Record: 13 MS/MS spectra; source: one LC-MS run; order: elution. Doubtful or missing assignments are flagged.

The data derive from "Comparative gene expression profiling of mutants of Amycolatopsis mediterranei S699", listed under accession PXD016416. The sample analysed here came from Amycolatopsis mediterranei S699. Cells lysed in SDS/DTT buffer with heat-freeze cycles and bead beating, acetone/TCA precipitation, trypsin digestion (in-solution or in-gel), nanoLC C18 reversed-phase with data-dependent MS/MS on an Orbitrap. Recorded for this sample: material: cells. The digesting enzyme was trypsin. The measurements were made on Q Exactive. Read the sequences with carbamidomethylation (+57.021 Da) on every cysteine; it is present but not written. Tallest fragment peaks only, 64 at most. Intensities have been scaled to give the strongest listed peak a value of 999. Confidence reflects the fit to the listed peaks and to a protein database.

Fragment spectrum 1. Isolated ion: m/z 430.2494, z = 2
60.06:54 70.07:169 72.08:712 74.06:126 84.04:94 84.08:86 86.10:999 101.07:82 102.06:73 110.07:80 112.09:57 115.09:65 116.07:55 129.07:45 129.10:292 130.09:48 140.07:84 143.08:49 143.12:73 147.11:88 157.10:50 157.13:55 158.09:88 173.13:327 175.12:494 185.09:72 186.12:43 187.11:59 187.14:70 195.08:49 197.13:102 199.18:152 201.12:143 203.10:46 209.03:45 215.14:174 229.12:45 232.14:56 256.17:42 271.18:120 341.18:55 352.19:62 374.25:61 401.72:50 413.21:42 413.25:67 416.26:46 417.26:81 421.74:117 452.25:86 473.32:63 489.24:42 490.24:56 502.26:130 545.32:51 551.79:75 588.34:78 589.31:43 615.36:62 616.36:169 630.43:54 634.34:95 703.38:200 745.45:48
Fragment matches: y1 +R at 175.12; y2 +G at 232.14; y6 at 703.38; y1-17 at 158.09; parent-17^2+ at 421.74; immonium V at 72.08; immonium R-17 at 112.09
Call: RVVSWGR
P(correct): 90%
Modified residues: none
Calculated mass: 858.4824 Da

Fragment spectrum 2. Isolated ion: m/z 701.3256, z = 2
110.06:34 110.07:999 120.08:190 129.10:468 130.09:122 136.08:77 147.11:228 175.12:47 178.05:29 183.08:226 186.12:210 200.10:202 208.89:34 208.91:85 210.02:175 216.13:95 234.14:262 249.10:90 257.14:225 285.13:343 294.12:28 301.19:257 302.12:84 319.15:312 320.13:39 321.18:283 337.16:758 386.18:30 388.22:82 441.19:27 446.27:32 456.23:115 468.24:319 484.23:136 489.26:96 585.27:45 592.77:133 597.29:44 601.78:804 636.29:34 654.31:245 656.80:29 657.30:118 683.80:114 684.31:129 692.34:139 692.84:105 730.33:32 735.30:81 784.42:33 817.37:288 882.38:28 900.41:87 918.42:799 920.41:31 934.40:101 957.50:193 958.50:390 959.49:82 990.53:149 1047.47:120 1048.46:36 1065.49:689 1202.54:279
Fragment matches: y1 +K at 147.11; y2 +S at 234.14; y3 +S at 321.18; y4 +F at 468.24; y5 +E at 597.29; y6 +G at 654.31; y7 +Y at 817.37; y8 +T at 918.42; y9 +F at 1065.49; y10 +H at 1202.54; y10^2+ at 601.78; b2 +AQ at 200.10; b3 +H at 337.16; b4 +F at 484.23; b8 at 934.40; y1-18 at 129.10; y1-17 at 130.09; y2-18 at 216.13; y6-18 at 636.29; y8-18 at 900.41; y9-18 at 1047.47; y9-17 at 1048.46; y10-18^2+ at 592.77; y11-18^2+ at 656.80; y11-17^2+ at 657.30; b2-17 at 183.08; b3-18 at 319.15; b3-17 at 320.13; b6-18 at 730.33; a4 at 456.23; int. HF-28 at 257.14; int. HF at 285.13; int. HFT at 386.18; immonium H at 110.07; immonium F at 120.08; immonium Y at 136.08
Call: AQHFTYGEFSSK
P(correct): 99%
Modified residues: none
Calculated mass: 1400.6361 Da

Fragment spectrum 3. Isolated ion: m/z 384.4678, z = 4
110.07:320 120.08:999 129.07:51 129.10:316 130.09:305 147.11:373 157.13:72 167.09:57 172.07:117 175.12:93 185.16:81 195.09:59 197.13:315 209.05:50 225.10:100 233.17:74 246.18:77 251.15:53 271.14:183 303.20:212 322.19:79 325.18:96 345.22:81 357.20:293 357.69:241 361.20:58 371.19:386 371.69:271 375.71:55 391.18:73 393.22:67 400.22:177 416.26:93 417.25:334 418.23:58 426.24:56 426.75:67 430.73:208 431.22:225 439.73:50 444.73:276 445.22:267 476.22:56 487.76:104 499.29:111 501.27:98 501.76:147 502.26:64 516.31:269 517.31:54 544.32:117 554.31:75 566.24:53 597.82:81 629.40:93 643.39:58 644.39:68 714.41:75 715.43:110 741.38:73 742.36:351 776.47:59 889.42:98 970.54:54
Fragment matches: y1 +K at 147.11; y2 +V at 246.18; y3 +G at 303.20; y4 +N at 417.25; y5 +V at 516.31; y6 +L at 629.40; y7 +F at 776.47; y9 +GH at 970.54; y10^2+ +H at 554.31; y11^2+ +S at 597.82; y1-18 at 129.10; y1-17 at 130.09; y4-17 at 400.22; y5-17 at 499.29; b7-18 at 741.38; b7-17 at 742.36; b7-18^2+ at 371.19; b7-17^2+ at 371.69; b8-17 at 889.42; b8-18^2+ at 444.73; b8-17^2+ at 445.22; b9-18^2+ at 501.27; b9-17^2+ at 501.76; int. HG-28 at 167.09; int. NG at 172.07; int. HG at 195.09; int. SH at 225.10; int. VNG at 271.14; immonium H at 110.07; immonium F at 120.08
Call: QLVSHGHFLVNGVK
P(correct): 99%
Modified residues: none
Calculated mass: 1533.8416 Da

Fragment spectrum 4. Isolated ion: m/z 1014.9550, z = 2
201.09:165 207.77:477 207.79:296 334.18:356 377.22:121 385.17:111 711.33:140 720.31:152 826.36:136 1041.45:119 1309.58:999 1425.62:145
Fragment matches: y7 at 711.33; y8 +D at 826.36; y13 at 1309.58; b3 +LGY at 334.18; b7 at 720.31; int. AE at 201.09
Call: LGYAEADPTADVDGYDAASK
P(correct): 60%

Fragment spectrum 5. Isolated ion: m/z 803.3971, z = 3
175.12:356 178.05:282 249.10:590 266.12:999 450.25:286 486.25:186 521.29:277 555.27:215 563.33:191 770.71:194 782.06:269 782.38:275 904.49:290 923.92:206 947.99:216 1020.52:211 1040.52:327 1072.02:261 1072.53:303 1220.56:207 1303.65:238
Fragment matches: y1 +R at 175.12; y11 at 1220.56; y20^2+ at 1072.02; b2 +HQ at 266.12; b4 +AI at 450.25; b5 +L at 563.33; b9 at 904.49; b10^2+ +H at 521.29; b12 +FD at 1303.65; b2-17 at 249.10; parent-64^3+ at 782.06
Call: HQAILGNIGHFDNELDM[Oxidation]AGLAR
P(correct): 90%
Modified residues: oxidation on M17
Calculated mass: 2407.1703 Da

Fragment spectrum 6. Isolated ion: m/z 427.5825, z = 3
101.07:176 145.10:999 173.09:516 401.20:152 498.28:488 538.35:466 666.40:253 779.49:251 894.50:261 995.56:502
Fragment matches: y4 at 538.35; y5 +Q at 666.40; y6 +I at 779.49; y7 +D at 894.50; y8 +T at 995.56; y8^2+ at 498.28; b2 +TA at 173.09; a2 at 145.10; int. AITD at 401.20; immonium Q at 101.07
Call: TAITDIQHLLR
P(correct): 99%
Modified residues: none
Calculated mass: 1279.7248 Da

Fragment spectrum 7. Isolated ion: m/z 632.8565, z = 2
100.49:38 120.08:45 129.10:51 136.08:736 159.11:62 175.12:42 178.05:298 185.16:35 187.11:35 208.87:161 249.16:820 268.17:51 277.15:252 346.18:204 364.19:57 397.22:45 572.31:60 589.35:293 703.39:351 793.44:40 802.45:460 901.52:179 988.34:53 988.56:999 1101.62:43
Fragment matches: y1 +R at 175.12; y5 at 589.35; y6 +N at 703.39; y7 +V at 802.45; y8 +V at 901.52; y9 +S at 988.56; b2 +YL at 277.15; b3 +S at 364.19; y5-17 at 572.31; b3-18 at 346.18; a2 at 249.16; int. SV-28 at 159.11; int. SV at 187.11; int. PGI at 268.17; immonium F at 120.08; immonium Y at 136.08
Call: YLSVVNPGIFR
P(correct): 99%
Modified residues: none
Calculated mass: 1263.6976 Da

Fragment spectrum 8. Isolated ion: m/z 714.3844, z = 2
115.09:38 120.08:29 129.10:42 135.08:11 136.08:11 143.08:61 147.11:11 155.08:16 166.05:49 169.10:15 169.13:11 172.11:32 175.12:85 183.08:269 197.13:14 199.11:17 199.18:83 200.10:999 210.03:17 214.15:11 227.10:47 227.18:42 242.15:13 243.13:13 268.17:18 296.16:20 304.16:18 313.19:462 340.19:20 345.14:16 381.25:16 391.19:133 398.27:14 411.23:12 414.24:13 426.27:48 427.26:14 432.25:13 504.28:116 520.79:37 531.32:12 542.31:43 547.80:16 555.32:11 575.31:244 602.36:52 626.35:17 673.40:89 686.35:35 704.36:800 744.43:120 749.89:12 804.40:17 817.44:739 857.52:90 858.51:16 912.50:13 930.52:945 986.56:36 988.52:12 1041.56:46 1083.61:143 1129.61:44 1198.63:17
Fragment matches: y1 +R at 175.12; y4 +SAV at 432.25; y5 +V at 531.32; y6 +A at 602.36; y7 +A at 673.40; y8 +A at 744.43; y9 +L at 857.52; y10 +E at 986.56; y11 +P at 1083.61; y11^2+ at 542.31; y12 +D at 1198.63; b2 +AA at 143.08; b4 +SD at 345.14; y4-18 at 414.24; a2 at 115.09
Call: AASDPELAAAVSAVR
P(correct): 90%
Modified residues: none
Calculated mass: 1426.7416 Da

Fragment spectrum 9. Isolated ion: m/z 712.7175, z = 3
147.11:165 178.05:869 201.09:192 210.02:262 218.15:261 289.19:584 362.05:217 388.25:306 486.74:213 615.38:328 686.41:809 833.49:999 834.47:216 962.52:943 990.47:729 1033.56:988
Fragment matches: y1 +K at 147.11; y2 +A at 218.15; y3 +A at 289.19; y4 +V at 388.25; y6 +QV at 615.38; y7 +A at 686.41; y8 +F at 833.49; y9 +E at 962.52; y10 +A at 1033.56; b10 at 990.47; b10-18^2+ at 486.74; int. AE at 201.09
Call: VKDM[Oxidation]VTGATALAEFAQVVAAK
P(correct): 99%
Modified residues: oxidation on M4
Calculated mass: 2135.1296 Da

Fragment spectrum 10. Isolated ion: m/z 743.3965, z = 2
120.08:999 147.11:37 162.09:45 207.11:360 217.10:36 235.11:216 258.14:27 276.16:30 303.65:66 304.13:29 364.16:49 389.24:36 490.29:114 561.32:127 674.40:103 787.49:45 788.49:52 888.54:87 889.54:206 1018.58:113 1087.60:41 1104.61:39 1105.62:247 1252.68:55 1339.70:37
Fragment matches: y1 +K at 147.11; y2 +E at 276.16; y3 +L at 389.24; y4 +T at 490.29; y5 +A at 561.32; y6 +L at 674.40; y7 +L at 787.49; y8 +T at 888.54; y10 +SE at 1104.61; b2 +FS at 235.11; y2-18 at 258.14; b2-18 at 217.10; b3-18 at 364.16; a2 at 207.11; immonium F at 120.08
Call: FSFSETLLATLEK
P(correct): 99%
Modified residues: none
Calculated mass: 1484.7763 Da

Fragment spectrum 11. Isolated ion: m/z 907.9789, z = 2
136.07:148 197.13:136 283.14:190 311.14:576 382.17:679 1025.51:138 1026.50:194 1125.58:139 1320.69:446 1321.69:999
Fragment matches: y9 at 1025.51; y12 +PVV at 1320.69; b2 +YF at 311.14; b3 +A at 382.17; a2 at 283.14; int. PV at 197.13; immonium Y at 136.07
Call: YFALPVVPTVFGYDAR
P(correct): 90%
Modified residues: none
Calculated mass: 1813.9403 Da

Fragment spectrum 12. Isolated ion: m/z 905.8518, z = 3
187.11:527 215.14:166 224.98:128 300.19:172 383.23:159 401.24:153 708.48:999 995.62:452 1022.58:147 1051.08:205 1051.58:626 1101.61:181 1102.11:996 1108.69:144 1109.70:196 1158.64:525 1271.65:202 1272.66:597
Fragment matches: y6 at 708.48; y9 +STV at 995.62; y19^2+ at 1022.58; y20^2+ +G at 1051.08; y21^2+ +T at 1101.61; b2 +SV at 187.11; b3 +L at 300.19; b4 +T at 401.24; b4-18 at 383.23; int. LT at 215.14
Call: SVLTLTGGEVLDADHVISTVPLPLLR
P(correct): 90%
Modified residues: none
Calculated mass: 2714.5218 Da

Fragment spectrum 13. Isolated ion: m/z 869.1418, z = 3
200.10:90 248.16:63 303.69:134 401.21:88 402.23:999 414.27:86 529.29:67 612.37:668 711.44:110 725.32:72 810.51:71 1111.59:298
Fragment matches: y2 +TK at 248.16; y4 +PG at 402.23; y6 +PI at 612.37; y7 +V at 711.44; y8 +V at 810.51; y11 +GED at 1111.59; int. QA at 200.10
Call: GVTAGQLALAWVQAQGEDVVPIPGTK
P(correct): 60%